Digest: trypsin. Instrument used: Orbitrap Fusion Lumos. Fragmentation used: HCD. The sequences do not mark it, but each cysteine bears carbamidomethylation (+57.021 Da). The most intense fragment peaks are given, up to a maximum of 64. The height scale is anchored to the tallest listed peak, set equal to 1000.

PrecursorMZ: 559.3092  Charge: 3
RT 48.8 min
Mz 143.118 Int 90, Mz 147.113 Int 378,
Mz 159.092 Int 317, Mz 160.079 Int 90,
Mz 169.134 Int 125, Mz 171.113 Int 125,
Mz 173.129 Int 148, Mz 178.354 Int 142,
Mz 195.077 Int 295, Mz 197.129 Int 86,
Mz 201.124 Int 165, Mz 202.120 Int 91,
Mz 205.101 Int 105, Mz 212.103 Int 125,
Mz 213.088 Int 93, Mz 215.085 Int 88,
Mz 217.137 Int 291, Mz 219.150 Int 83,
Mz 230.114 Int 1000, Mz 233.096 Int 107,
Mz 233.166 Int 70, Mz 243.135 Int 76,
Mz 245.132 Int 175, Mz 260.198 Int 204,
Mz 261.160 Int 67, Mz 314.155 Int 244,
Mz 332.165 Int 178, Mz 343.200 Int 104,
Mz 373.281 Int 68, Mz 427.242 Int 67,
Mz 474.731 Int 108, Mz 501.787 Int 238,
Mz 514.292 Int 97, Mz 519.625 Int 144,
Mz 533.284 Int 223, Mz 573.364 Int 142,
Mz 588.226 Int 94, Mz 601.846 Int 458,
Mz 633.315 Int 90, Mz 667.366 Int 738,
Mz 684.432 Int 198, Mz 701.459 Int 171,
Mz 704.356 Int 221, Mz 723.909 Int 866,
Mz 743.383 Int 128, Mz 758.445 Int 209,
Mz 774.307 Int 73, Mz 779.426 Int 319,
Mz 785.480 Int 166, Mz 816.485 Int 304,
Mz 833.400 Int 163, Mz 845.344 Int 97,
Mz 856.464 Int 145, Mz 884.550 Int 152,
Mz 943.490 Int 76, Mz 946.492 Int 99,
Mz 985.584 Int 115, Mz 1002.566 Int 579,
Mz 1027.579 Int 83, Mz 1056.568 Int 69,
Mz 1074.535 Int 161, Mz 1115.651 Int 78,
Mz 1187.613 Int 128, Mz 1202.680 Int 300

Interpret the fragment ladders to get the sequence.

At charge 3+, a precursor m/z of 559.3092 gives a neutral mass of 1674.906 Da.

The y ions, taken from the C-terminus, build up from water plus a proton (19.018):
y1 147.113: +128.095 = K
y2 260.198: +113.085 = L/I
y3 373.281: +113.083 = L/I
y5 573.364: +200.083 = a gap that fits A + E (order open)
y6 701.459: +128.095 = K
y7 816.485: +115.026 = D
y8 1002.566: +186.081 = W
y9 1115.651: +113.085 = L/I
y10 1202.680: +87.029 = S
Step from the last y ion to MH+: 473.23 = a gap, left open

Here is the b series, read from the N-terminus and starting from a proton (1.007):
b2 230.114: +229.107 = a gap that fits Q + T (order open)
b3 343.200: +113.086 = L/I

b 343.200 plus y 1202.680 differs from the neutral mass plus two protons by 131.04 = M

That gives [229.107 Da]LMSLWDK[200.083 Da]LLK; these steps do not settle the rest. L stands for leucine or isoleucine, which have the same mass.

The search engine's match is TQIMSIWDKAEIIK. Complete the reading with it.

229.107 = TQ (calculated 229.106)
200.083 = AE (calculated 200.080)
The whole peptide comes to 1674.901 Da, against 1674.906 measured.

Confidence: 99%
Identified fragments: y1 147.113 | immonium W 159.092 | internal SI-CO 173.129 | internal SI 201.124 | a2 202.120 | b2-H2O 212.103 | b2-NH3 213.088 | internal IM-CO 217.137 | b2 230.114 | internal EI 243.135 | internal IM 245.132 | y2 260.198 | internal IMS-H2O 314.155 | internal IMS 332.165 | b3 343.200 | y3 373.281 | y8(2+) 501.787 | y5 573.364 | y10(2+) 601.846 | y11(2+) 667.366 | y6-NH3 684.432 | y6 701.459 | y12(2+) 723.909 | y13-NH3(2+) 779.426 | y7 816.485 | y8 1002.566 | y9 1115.651 | y10 1202.680